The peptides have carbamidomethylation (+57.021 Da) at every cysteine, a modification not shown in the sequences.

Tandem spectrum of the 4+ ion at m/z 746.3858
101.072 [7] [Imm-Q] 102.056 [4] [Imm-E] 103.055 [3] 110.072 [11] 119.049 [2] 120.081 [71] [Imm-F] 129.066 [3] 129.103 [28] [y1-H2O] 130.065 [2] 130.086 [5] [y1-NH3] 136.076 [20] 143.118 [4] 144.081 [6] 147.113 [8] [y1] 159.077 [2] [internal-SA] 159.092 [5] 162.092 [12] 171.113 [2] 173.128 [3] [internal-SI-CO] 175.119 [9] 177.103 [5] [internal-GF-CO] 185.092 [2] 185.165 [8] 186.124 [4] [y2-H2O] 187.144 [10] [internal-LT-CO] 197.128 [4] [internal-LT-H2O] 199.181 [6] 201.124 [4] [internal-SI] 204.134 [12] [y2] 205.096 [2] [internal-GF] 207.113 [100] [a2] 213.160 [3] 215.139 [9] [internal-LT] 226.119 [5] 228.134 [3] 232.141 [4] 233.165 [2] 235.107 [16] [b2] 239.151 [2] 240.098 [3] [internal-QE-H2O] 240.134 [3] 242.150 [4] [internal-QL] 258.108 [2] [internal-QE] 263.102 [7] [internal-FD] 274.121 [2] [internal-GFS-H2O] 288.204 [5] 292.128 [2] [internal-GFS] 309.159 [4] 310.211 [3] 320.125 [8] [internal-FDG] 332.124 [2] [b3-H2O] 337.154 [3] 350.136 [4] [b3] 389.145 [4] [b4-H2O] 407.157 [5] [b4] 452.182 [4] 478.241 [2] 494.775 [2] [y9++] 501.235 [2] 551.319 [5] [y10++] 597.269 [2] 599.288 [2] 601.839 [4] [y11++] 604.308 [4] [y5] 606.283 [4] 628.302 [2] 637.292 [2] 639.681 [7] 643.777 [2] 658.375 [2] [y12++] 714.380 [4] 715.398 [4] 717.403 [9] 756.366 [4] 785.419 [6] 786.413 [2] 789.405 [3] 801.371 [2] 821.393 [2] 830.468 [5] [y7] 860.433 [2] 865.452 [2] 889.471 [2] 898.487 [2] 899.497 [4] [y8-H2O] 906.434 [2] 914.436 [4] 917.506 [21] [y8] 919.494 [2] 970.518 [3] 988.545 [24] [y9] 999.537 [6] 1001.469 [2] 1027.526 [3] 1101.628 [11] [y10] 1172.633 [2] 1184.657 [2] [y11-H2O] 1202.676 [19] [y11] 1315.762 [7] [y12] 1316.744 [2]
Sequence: SFDGFSSAQKNQEQLLTLASILREDGK
Certainty: near certain, 99%
Modifications: none
Formula: C129H208N36O45
Matched intensity: 66%
Backbone bonds with an ion: 12 of 26
Taxon: Homo sapiens
Neutral mass: 2981.514 Da
Stretches of unproven order: S1-F2, F5-L15, R23-D25

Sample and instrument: The biological source of the sample is Homo sapiens. Sample details: material: primary fibroblasts; treatment: interleukin 1-beta; extract: cytoplasmic fraction; method: Q Exactive, data-dependent, label-free. The peptides result from digestion with trypsin. Fragmentation mode: HCD.